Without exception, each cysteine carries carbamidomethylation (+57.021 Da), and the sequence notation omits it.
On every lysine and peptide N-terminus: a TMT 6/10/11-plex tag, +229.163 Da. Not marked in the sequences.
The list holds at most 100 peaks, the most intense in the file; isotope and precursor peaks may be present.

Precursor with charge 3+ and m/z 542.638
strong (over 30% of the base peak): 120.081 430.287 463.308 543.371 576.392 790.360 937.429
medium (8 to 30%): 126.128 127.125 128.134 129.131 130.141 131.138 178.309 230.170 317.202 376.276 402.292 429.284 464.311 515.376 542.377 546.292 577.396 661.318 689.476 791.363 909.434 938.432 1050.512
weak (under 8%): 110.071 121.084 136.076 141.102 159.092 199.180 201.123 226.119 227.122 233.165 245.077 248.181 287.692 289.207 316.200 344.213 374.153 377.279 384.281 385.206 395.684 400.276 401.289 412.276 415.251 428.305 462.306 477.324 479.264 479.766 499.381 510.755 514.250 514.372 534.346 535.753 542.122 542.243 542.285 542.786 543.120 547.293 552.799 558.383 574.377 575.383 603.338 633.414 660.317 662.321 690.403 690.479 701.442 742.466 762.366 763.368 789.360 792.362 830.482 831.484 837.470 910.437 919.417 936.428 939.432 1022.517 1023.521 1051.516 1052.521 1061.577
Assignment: NAMDEFLISK
Estimated confidence: 99%
Competing matches: none found
Bonds covered: 9 of 9
Observed mass: 1624.892 Da
Peak assignments: {"463.31": "y2", "790.36": "b5", "937.43": "b6", "576.39": "y3", "120.08": "imm. F", "376.28": "y1", "791.36": "b5 M+1", "938.43": "b6 M+1", "661.32": "b4", "1050.51": "b7", "464.31": "y2 M+1", "909.43": "a6", "230.17": "intact tag", "577.40": "y3 M+1", "689.48": "y4", "130.14": "reporter ion", "126.13": "reporter ion", "546.29": "b3", "128.13": "reporter ion", "129.13": "reporter ion", "127.13": "reporter ion", "131.14": "reporter ion", "762.37": "a5", "1051.52": "b7 M+1", "415.25": "b2", "662.32": "b4 M+1", "910.44": "a6 M+1", "245.08": "internal DE", "690.48": "y4 M+1", "377.28": "y1 M+1", "344.21": "b1", "939.43": "b6 M+2", "792.36": "b5 M+2", "121.08": "imm. F M+1", "1022.52": "a7", "763.37": "a5 M+1", "547.29": "b3 M+1", "1023.52": "a7 M+1", "201.12": "internal IS", "1052.52": "b7 M+2", "558.38": "y3-H2O", "919.42": "b6-H2O"}

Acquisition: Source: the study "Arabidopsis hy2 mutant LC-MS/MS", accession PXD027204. The sample was prepared from Arabidopsis thaliana. Recorded for this sample: strain: Col-4; material: seedlings; genotype: wild type; medium: half-strength Murashige and Skoog, 1% sucrose, agar; fraction: 5. Proteolysis was carried out with trypsin. The measurements used Orbitrap Fusion Lumos as the mass spectrometer and HCD for fragmentation.